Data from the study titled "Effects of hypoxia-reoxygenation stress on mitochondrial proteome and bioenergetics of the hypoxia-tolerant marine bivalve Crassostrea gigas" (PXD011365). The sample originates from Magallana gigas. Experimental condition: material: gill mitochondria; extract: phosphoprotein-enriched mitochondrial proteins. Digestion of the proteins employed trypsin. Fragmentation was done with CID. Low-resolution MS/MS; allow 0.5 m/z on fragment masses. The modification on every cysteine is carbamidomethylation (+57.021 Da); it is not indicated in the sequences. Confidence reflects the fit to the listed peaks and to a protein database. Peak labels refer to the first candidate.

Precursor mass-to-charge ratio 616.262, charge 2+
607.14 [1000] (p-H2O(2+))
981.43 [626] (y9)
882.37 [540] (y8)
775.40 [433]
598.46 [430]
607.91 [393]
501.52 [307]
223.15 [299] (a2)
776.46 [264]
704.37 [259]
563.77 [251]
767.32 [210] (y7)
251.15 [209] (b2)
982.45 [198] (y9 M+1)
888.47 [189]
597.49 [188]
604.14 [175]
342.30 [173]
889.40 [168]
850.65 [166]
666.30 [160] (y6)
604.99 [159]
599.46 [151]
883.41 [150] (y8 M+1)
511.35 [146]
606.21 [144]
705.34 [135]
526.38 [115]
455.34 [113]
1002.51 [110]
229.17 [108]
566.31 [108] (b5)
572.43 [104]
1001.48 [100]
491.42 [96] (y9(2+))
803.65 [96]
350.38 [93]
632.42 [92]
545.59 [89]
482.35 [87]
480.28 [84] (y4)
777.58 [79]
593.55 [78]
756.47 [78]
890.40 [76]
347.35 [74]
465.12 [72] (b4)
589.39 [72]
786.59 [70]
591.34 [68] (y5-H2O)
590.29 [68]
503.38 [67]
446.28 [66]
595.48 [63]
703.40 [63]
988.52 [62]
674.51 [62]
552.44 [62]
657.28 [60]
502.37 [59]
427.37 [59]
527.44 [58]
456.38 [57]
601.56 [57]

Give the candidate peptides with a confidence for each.
SYVDTGESMDK 0.99

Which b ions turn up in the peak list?
b2, b4 and b5.

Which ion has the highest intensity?
The m/z 607.14 peak is p-H2O(2+), meaning the whole peptide after loss of water.